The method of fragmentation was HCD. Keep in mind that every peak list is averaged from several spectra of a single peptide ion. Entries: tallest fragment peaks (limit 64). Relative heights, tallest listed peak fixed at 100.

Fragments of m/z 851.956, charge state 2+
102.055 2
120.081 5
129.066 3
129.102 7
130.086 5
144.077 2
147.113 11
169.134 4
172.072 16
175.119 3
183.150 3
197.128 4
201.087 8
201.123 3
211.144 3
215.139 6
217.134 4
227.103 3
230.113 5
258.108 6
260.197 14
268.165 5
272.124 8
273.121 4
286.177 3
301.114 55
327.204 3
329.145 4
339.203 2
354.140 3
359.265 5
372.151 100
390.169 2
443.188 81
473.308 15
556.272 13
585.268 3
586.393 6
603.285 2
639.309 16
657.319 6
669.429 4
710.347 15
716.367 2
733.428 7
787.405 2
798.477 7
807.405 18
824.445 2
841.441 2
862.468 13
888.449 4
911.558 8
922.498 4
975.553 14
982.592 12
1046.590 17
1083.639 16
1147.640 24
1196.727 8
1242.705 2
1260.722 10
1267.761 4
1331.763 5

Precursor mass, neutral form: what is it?
1701.897 Da [(m/z − 1.00728) × 2].

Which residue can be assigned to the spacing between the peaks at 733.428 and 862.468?
Gap: 129.040 | Match: glutamate (E) | Residue mass: 129.043

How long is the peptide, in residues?
A total of 16 residues.

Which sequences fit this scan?
- [+43.0058]-GAEAALTALEM[+15.9949]INVLK (confidence 99%)

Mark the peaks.
102.055 imm(E) | 129.102 y1-H2O | 130.086 y1-NH3 | 144.077 a2 | 147.113 y1 | 172.072 b2 | 197.128 internal LT-H2O | 201.087 internal AE | 215.139 internal LT | 260.197 y2 | 268.165 internal ALT-H2O | 272.124 internal AEA | 273.121 a3 | 286.177 internal ALT | 301.114 b3 | 327.204 internal INV | 354.140 b4-H2O | 359.265 y3 | 372.151 b4 | 390.169 internal LEM[+15.9949] | 443.188 b5 | 473.308 y4 | 556.272 b6 | 586.393 y5 | 639.309 b7-H2O | 657.319 b7 | 669.429 y6-CH4SO | 710.347 b8-H2O | 733.428 y6 | 798.477 y7-CH4SO | 841.441 b9 | 862.468 y7 | 911.558 y8-CH4SO | 975.553 y8 | 982.592 y9-CH4SO | 1046.590 y9 | 1083.639 y10-CH4SO | 1147.640 y10 | 1196.727 y11-CH4SO | 1242.705 y11-H2O | 1260.722 y11 | 1267.761 y12-CH4SO | 1331.763 y12